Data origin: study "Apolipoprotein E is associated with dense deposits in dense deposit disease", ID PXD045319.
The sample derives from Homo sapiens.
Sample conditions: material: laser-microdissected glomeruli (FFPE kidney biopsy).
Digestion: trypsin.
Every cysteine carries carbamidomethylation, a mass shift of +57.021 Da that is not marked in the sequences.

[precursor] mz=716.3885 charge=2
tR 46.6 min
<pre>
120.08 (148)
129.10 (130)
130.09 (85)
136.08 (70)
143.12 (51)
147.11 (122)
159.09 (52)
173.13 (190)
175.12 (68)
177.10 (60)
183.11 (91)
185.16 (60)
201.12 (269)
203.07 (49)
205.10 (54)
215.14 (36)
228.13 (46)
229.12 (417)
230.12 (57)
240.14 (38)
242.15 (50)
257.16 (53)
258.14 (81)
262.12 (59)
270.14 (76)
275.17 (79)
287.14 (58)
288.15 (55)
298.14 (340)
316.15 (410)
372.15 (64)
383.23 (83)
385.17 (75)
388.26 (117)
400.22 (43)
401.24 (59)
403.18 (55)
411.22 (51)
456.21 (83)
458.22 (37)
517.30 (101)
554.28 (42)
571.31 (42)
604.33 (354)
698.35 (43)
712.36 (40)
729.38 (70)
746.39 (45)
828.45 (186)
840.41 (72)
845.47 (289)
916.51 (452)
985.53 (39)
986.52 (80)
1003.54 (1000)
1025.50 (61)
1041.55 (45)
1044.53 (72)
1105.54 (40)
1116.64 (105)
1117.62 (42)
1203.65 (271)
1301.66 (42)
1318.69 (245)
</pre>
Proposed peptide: IDSLSAQLSQ(deam)LQK
Confidence: confident
Formula: C61H106N16O23
Monoisotopic mass: 1430.7617 Da
Mass error: +0.5 ppm
Bonds covered: 11 of 12
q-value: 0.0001
Protein's organism: Homo sapiens
Precursor neutral mass: 1430.762 Da
Assignments:
* 147.11 = y(1)
* 275.17 = y(2)
* 388.26 = y(3)
* 517.30 = y(4)
* 604.33 = y(5)
* 845.47 = y(7)
* 916.51 = y(8)
* 1003.54 = y(9)
* 1116.64 = y(10)
* 1203.65 = y(11)
* 1318.69 = y(12)
* 229.12 = b(2)
* 316.15 = b(3)
* 828.45 = b(8)
* 1044.53 = b(10)
* 129.10 = y(1)-H2O
* 130.09 = y(1)-NH3
* 257.16 = y(2)-H2O
* 258.14 = y(2)-NH3
* 985.53 = y(9)-H2O
* 986.52 = y(9)-NH3
* 1301.66 = y(12)-NH3
* 298.14 = b(3)-H2O
* 411.22 = b(4)-H2O
* 201.12 = a(2)
* 288.15 = a(3)
* 203.07 = internal DS
* 242.15 = internal QL
* 287.14 = internal SAQ
* 400.22 = internal LSAQ
* 403.18 = internal DSLS